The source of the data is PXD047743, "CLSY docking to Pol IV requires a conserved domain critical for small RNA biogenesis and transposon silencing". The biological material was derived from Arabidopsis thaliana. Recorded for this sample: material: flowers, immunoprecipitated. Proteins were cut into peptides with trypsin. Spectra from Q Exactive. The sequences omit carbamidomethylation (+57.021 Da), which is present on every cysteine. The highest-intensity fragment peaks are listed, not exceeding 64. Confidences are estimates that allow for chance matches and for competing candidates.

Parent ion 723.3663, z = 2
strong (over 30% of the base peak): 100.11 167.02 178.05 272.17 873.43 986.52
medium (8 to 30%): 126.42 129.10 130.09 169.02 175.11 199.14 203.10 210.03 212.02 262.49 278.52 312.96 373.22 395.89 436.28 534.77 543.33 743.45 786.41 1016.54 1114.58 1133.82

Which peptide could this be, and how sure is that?
TTEQLSNEGLTPR
Conf.: 0.99

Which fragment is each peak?
175.11 = a2 | 203.10 = b2 | 272.17 = y2 | 373.22 = y3 | 543.33 = y5 | 786.41 = y7 | 873.43 = y8 | 986.52 = y9 | 1114.58 = y10

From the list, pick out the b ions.
b2.

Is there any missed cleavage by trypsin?
None present.